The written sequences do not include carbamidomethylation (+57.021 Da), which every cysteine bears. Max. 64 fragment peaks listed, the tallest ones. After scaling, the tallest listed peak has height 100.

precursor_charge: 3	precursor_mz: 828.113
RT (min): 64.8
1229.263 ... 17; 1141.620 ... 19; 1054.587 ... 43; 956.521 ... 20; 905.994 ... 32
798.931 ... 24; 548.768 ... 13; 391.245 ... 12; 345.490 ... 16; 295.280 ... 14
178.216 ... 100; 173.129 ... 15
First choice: SLSSPTVTLSAPLEGAK(gg)DSPVRR
Conf.: possible, 60%
Observed mass: 2481.317 Da
Ion assignments: a2+ = 173.13, y14++ = 798.93, y16++ = 905.99, y19++ = 1054.59, b12+ = 1141.62

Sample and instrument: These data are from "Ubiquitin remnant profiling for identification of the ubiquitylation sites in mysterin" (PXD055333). organism=Homo sapiens. Recorded for this sample: strain: HEK293T; material: cells; genotype: mysterin ATPase mutant (K2426A/K2775A) overexpression; extract: K-ε-GG ubiquitin remnant peptide enrichment. Peptides were generated by digestion with trypsin. Peptides were fragmented with HCD and the spectra were recorded on Orbitrap Fusion Lumos.